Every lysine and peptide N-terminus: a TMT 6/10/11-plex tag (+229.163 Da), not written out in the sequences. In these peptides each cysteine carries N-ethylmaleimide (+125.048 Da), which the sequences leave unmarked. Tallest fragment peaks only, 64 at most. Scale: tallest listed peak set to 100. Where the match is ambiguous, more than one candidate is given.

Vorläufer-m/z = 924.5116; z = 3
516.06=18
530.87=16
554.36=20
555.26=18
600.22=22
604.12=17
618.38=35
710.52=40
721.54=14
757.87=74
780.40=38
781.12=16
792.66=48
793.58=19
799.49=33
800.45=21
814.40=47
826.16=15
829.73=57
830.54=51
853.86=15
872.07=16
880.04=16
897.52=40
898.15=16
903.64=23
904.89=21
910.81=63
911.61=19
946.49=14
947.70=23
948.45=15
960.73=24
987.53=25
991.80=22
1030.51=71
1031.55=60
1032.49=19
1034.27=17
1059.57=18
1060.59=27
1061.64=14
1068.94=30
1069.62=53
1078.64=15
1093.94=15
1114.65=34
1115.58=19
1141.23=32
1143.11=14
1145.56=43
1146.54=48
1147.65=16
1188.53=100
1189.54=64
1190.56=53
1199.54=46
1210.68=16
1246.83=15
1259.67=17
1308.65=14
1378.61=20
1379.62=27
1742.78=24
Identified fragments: y3 +ELK 618.38 | y7 1030.51 | y8 +D 1145.56 | y12^2 792.66 | y15^2 +FLE 987.53 | b5 799.49 | b6 +F 946.49 | b7 +L 1059.57 | b8 +E 1188.53 | b11^2 +PEV 757.87 | b12^2 +L 814.40 | b5 13C 800.45 | b8 13C 1189.54
Proposed peptides:
  EAQQLFLEPEVLDPESVELK (prob. 90%)
Mods: only the fixed ones
Share of listed intensity explained: 31%
Backbone bonds with an ion: 8 of 19
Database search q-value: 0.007
Protein's organism: Mus musculus
Order taken from the database: E1-L5, P9-V11, P14-V17, E18-K20

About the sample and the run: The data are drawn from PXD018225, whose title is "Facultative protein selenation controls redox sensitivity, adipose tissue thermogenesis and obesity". Organism of origin: Mus musculus. Protease used: trypsin. Recorded with CID fragmentation (instrument: LTQ Orbitrap Velos). Low-resolution MS/MS; allow 0.5 m/z on fragment masses.